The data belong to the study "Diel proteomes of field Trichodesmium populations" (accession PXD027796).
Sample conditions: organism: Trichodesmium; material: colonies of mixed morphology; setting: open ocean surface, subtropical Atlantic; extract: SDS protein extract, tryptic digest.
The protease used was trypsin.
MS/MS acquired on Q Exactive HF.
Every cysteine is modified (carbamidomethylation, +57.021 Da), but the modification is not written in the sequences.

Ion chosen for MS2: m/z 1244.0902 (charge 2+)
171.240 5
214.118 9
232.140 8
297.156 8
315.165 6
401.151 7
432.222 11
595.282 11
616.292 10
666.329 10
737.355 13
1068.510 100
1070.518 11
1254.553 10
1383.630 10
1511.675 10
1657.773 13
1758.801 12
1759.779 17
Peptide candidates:
1. NVTAETLTFQQADPAYAAYAEGR: 99%
Modifications: none; Precursor mass error: -2.2 ppm; Share of listed intensity explained: 71%; Bonds covered: 10 of 22; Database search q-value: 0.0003; Observed mass: 2486.166 Da
Peak identities:
1068.510  y10+
1657.773  y15+
737.355  y7+
1758.801  y16+
432.222  y4+
595.282  y5+
616.292  b6+
214.118  b2+
232.140  y2+
297.156  b3-H2O+
315.165  b3+